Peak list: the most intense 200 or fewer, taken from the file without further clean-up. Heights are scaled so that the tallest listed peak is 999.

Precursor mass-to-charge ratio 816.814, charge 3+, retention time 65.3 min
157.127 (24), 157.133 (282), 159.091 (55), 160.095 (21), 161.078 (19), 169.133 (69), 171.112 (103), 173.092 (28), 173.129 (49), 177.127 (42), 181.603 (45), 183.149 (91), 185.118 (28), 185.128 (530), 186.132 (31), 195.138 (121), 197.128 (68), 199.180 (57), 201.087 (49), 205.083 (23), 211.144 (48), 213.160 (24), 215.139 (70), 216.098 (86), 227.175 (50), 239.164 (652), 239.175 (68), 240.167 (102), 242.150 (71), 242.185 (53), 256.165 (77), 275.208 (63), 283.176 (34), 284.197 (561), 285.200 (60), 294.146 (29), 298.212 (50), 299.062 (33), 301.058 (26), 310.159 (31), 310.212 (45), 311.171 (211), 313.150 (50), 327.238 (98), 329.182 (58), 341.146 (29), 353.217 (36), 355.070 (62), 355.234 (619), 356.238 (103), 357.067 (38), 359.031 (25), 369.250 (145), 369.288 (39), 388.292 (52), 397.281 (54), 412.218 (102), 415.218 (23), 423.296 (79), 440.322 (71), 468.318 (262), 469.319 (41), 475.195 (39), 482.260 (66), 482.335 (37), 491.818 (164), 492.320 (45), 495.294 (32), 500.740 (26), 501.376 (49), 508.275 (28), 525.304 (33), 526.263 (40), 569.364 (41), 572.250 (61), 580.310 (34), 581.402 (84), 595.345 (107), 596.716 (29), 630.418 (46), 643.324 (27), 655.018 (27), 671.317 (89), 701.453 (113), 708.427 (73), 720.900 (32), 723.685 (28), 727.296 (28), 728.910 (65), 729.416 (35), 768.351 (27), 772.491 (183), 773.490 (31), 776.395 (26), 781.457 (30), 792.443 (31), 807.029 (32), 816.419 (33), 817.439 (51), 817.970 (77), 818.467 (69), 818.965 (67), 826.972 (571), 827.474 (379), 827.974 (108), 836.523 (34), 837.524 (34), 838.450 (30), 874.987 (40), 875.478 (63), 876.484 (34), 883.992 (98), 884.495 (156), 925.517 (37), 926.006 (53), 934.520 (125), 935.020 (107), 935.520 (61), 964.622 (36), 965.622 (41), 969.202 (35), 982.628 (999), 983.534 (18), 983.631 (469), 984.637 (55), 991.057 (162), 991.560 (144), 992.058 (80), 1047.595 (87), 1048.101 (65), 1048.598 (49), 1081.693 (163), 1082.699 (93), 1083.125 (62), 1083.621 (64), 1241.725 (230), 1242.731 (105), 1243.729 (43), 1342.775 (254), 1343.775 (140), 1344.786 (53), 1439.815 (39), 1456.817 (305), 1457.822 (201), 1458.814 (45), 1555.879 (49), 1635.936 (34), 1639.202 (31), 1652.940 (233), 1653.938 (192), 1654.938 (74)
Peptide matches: {"ALVAIITNPVNTC[Carbamidomethyl]VPIAAEILKK": "99%"}
Mods: carbamidomethylation on C13
Calculated monoisotopic mass: 2447.4186 Da
Explained intensity: 79%
Backbone bonds with an ion: 19 of 22
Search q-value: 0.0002
Observed mass: 2447.420 Da
Stretches of unproven order: A1-L2, P15-I16
Fragment assignments: y9 982.63; b4 355.23; y15(2+) 826.97; b3 284.20; b2 185.13; y9+i 983.63; y15(2+)+i 827.47; y13 1456.82; a2 157.13; b5 468.32; y12 1342.78; y15 1652.94; y11 1241.73; int NPV 311.17; y13+i 1457.82; y15+i 1653.94; y7 772.49; y9(2+) 491.82; y10 1081.69; y18(2+) 991.06; y16(2+)+i 884.50; y18(2+)+i 991.56; y12+i 1343.78; y17(2+) 934.52; y6 701.45; y15(2+)+2i 827.97; int PIAAEI 595.35; y17(2+)+i 935.02; y11+i 1242.73; int VA 171.11; b4+i 356.24; int TNPV 412.22; y16(2+) 883.99; a4 327.24; y10+i 1082.70; int PI-CO 183.15; int PVNTC[Carbamidomethyl]V 671.32; y19(2+) 1047.60; int TN 216.10; b6 581.40; y18(2+)+2i 992.06; int IAA 256.17; y15+2i 1654.94; a5 440.32; int IT 215.14; int PV-CO 169.13; int PV 197.13; int PIAAE 482.26; y13(2+) 728.91; y19(2+)+i 1048.10; y20(2+)+i 1083.62; y2 275.21; y16-NH3(2+) 875.48; y20(2+) 1083.13; int PVNTC[Carbamidomethyl] 572.25; y17(2+)+2i 935.52; b3+i 285.20; int ITN 329.18; int II-CO 199.18; y9+2i 984.64; int LVAI 397.28; int LK 242.19; y12+2i 1344.79; y17-NH3(2+) 926.01; y3 388.29; int AII 298.21; int II 227.18; int TNP 313.15; int AE 201.09; y19(2+)+2i 1048.60; y4 501.38; y14 1555.88; int PI 211.14; y5 630.42; int VPI 310.21; y9(2+)+i 492.32; y13+2i 1458.81; y11+2i 1243.73; y9-H2O+i 965.62; b5+i 469.32; y16-H2O(2+) 874.99; int VNTC[Carbamidomethyl] 475.20; y17-H2O(2+) 925.52; y9-H2O 964.62; int PIAA 353.22; y13(2+)+i 729.42; b2+i 186.13; y7+i 773.49; int AE-CO 173.09; int LV 213.16

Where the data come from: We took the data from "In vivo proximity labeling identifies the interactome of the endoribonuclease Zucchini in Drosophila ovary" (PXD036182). Material from Drosophila melanogaster was analysed. Sample details: material: ovary; extract: streptavidin-enriched biotinylated peptides. Digested with trypsin. Note that the data were acquired on Orbitrap Eclipse with HCD fragmentation.